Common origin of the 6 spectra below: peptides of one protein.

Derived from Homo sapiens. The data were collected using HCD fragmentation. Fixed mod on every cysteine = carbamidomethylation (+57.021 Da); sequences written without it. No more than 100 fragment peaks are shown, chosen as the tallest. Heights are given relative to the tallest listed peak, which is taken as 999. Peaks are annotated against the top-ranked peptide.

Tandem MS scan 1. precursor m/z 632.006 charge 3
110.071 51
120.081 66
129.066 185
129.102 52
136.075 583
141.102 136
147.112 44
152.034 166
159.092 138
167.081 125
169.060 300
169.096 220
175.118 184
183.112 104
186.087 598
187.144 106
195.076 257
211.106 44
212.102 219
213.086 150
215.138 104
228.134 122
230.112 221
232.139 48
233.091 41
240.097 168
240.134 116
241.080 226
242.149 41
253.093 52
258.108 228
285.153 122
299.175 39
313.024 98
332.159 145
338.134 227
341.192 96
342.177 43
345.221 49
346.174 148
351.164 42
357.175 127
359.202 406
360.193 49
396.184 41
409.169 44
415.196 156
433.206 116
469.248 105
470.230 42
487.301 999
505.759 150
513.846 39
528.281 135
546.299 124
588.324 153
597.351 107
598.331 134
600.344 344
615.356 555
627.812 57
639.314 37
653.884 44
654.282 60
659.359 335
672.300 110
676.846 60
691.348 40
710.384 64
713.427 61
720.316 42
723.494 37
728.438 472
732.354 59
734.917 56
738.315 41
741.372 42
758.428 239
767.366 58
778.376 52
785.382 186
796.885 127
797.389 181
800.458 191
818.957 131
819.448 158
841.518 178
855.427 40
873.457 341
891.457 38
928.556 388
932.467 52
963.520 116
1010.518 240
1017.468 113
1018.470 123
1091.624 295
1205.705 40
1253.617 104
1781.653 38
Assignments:
  129.102 y1-H2O+
  136.075 imm(Y)
  147.112 y1+
  230.112 a2+
  240.097 b2-H2O+
  241.080 b2-NH3+
  258.108 b2+
  299.175 y5-H2O++
  332.159 int PAY
  338.134 b3-NH3+
  341.192 int PSR
  409.169 b4-NH3+
  433.206 int PAYT
  469.248 int QPSR
  487.301 y4+
  597.351 y5-H2O+
  598.331 y5-NH3+
  615.356 y5+
  672.300 b6-H2O+
  728.438 y6+
  734.917 y12++
  785.382 b7-H2O+
  818.957 y14++
  841.518 y7+
  928.556 y8+
  1091.624 y9+
Candidates, best first:
1. QEPAYTLYSLIQPSRK, 0.99

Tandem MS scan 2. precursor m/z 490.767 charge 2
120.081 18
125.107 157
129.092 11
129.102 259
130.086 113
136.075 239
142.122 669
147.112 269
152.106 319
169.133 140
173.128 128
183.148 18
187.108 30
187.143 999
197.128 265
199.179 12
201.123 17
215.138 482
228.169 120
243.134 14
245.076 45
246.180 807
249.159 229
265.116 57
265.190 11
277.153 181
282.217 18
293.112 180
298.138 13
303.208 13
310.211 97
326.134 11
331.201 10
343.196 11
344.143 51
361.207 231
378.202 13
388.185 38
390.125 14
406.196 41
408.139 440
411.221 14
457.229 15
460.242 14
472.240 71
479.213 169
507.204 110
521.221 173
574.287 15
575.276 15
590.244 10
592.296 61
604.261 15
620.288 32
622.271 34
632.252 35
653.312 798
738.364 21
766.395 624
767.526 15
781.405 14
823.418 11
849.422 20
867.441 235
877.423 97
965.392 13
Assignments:
  129.102 y1-H2O+
  130.086 y1-NH3+
  136.075 imm(Y)
  147.112 y1+
  187.143 a2+
  197.128 b2-H2O+
  215.138 b2+
  228.169 y2-H2O+
  245.076 int ED
  246.180 y2+
  249.159 int IY-CO
  265.116 int YE-CO
  277.153 int IY
  293.112 int YE
  310.211 b3-H2O+
  326.134 int EDV-H2O
  343.196 y3-H2O+
  344.143 int EDV
  361.207 y3+
  378.202 int TIY
  388.185 int IYE-H2O
  390.125 int YED-H2O
  406.196 int IYE
  408.139 int YED
  472.240 y4-H2O+
  507.204 int YEDV
  521.221 int IYED
  653.312 y5+
  766.395 y6+
  867.441 y7+
Candidates, best first:
1. LTIYEDVK, 0.99

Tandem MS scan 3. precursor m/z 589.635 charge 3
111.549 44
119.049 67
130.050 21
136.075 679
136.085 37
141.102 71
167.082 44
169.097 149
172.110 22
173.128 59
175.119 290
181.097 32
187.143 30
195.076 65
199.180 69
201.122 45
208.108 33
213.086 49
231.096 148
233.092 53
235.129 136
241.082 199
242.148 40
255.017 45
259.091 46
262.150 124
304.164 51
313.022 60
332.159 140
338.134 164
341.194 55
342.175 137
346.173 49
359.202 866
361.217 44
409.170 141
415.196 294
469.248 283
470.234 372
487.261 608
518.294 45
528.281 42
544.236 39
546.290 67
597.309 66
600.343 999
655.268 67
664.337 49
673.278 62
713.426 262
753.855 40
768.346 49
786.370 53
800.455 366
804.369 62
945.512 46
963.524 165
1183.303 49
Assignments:
  136.075 imm(Y)
  141.102 int PA-CO
  169.097 int PA
  173.128 int SL-CO
  175.119 y1+
  201.122 int SL
  231.096 a2+
  235.129 y4-H2O++
  241.082 b2-H2O+
  242.148 int IQ
  259.091 b2+
  262.150 y2+
  332.159 int PAY
  338.134 b3-H2O+
  341.194 y3-H2O+
  342.175 y3-NH3+
  359.202 y3+
  409.170 b4-H2O+
  469.248 y4-H2O+
  470.234 y4-NH3+
  487.261 y4+
  546.290 int PAYTL
  600.343 y5+
  673.278 b6-H2O+
  713.426 y6+
  786.370 b7-H2O+
  800.455 y7+
  804.369 b7+
  945.512 y8-H2O+
  963.524 y8+
Candidates, best first:
1. Q(deam)EPAYTLYSLIQPSR, 0.99

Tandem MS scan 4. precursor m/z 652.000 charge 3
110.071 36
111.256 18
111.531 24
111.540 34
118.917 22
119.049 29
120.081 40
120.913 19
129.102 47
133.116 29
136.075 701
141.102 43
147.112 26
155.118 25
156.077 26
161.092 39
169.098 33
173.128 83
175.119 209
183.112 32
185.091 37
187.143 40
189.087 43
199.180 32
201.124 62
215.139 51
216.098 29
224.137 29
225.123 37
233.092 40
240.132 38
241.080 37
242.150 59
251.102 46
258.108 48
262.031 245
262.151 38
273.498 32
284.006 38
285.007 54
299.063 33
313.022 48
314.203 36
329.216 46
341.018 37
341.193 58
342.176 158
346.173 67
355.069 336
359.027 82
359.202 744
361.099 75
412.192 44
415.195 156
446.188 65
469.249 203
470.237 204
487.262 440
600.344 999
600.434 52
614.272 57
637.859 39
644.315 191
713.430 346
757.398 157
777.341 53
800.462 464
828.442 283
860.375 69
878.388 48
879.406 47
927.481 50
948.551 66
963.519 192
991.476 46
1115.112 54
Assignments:
  136.075 imm(Y)
  141.102 int PA-CO
  161.092 a2+
  169.098 int PA
  173.128 int SL-CO
  175.119 y1+
  183.112 int SL-H2O
  185.091 int PS
  187.143 int TL-CO
  189.087 b2+
  201.124 int SL
  215.139 int TL
  216.098 int SQ
  233.092 int YS-H2O
  242.150 int IQ
  251.102 int YS
  258.108 int QE
  262.151 y2+
  341.193 y3-H2O+
  342.176 y3-NH3+
  359.202 y3+
  446.188 b4+
  469.249 y4-H2O+
  470.237 y4-NH3+
  487.262 y4+
  600.344 y5+
  614.272 b6+
  713.430 y6+
  777.341 b7+
  800.462 y7+
  860.375 b8-H2O+
  878.388 b8+
  963.519 y8+
  991.476 b9+
Candidates, best first:
1. TSQEPAYTLYSLIQPSR, 0.99

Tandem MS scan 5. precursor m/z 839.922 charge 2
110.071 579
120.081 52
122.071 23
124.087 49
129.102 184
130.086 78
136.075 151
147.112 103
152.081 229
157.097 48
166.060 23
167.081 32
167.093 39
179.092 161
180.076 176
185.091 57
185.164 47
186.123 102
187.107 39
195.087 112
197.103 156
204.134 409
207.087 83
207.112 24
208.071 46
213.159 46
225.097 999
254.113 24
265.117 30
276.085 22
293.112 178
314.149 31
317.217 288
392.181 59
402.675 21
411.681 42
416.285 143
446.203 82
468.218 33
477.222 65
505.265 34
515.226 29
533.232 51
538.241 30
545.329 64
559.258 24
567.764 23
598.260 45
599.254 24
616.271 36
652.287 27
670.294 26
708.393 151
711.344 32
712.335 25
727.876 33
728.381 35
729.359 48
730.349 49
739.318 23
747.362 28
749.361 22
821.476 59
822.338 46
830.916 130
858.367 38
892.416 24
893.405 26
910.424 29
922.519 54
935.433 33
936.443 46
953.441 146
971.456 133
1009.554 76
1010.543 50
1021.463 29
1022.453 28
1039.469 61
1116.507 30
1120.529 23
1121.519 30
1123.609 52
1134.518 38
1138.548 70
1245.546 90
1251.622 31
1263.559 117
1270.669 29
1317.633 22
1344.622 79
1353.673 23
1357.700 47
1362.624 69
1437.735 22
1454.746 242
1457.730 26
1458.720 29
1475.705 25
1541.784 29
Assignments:
  110.071 imm(H)
  120.081 imm(F)
  129.102 y1-H2O+
  130.086 y1-NH3+
  136.075 imm(Y)
  147.112 y1+
  157.097 int SP-CO
  167.081 int SP-H2O
  185.091 int SP
  185.164 int VI-CO
  186.123 y2-H2O+
  187.107 y2-NH3+
  197.103 a2+
  204.134 y2+
  207.087 b2-H2O+
  213.159 int VI
  225.097 b2+
  265.117 int YE-CO
  293.112 int YE
  317.217 y3+
  392.181 int YEV
  416.285 y4+
  446.203 int PSFN
  477.222 b9-H2O++
  505.265 int IYEV
  533.232 int PSFNS
  538.241 b5-H2O+
  545.329 y5+
  559.258 b10-NH3++
  567.764 b10++
  652.287 b6-H2O+
  670.294 b6+
  708.393 y6+
  727.876 y13++
  728.381 y13++ iso1
  729.359 b13-H2O++
  739.318 b7-H2O+
  821.476 y7+
  830.916 precursor-H2O++
  858.367 b8+
  922.519 y8+
  953.441 b9-H2O+
  971.456 b9+
  1009.554 y9+
  1116.507 b10-H2O+
  1123.609 y10+
  1134.518 b10+
  1245.546 b11-H2O+
  1263.559 b11+
  1270.669 y11+
  1344.622 b12-H2O+
  1357.700 y12+
  1362.624 b12+
  1437.735 y13-NH3+
  1454.746 y13+
  1475.705 b13+
  1541.784 y14+
Candidates, best first:
1. HSPSFNSTIYEVIGK, 0.99

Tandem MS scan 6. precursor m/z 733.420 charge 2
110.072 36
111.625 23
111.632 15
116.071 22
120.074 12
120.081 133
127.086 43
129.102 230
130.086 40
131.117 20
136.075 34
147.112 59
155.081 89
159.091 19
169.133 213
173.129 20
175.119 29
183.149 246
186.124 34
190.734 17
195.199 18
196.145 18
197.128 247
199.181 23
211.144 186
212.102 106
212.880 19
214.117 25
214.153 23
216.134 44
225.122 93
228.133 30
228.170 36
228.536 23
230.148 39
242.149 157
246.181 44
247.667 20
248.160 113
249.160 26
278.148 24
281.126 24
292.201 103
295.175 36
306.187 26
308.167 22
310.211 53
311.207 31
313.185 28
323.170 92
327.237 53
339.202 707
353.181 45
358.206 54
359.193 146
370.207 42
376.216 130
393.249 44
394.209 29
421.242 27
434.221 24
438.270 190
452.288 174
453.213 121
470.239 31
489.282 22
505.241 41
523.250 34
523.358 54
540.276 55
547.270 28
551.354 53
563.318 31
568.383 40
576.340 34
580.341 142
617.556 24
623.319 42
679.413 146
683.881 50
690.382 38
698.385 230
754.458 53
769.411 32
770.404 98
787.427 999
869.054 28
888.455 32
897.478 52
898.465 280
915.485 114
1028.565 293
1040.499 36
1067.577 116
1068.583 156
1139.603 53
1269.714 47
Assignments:
  129.102 y1-H2O+
  130.086 y1-NH3+
  147.112 y1+
  169.133 a2+
  183.149 int PL-CO
  197.128 b2+
  211.144 int PL
  212.102 int PN
  214.153 int LQ-CO
  230.148 y2-H2O+
  242.149 int LQ
  248.160 y2+
  292.201 b3-H2O+
  310.211 b3+
  339.202 int PLQ
  358.206 y3-H2O+
  359.193 y3-NH3+
  370.207 int QLQ
  376.216 y3+
  421.242 b4-NH3+
  438.270 b4+
  452.288 int PLQL
  523.358 a5+
  540.276 int PNSIQ
  551.354 b5+
  580.341 int PLQLQ
  679.413 b6+
  683.881 y12++
  690.382 y6+
  769.411 y7-H2O+
  770.404 y7-NH3+
  787.427 y7+
  897.478 y8-H2O+
  898.465 y8-NH3+
  915.485 y8+
  1028.565 y9+
  1139.603 y10-NH3+
  1269.714 y11+
Candidates, best first:
1. VPLQLQPNSIQTK, 0.99

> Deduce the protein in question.
Natural killer cell receptor 2B4 (CD244, Q9BZW8).

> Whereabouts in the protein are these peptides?
VPLQLQPNSIQTK (35-47), LTIYEDVK (268-275), TSQEPAYTLYSLIQPSR (308-324), QEPAYTLYSLIQPSR (310-324), QEPAYTLYSLIQPSRK (310-325), HSPSFNSTIYEVIGK (333-347).

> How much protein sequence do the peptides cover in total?
The covered part amounts to 54 of 370 residues (15%).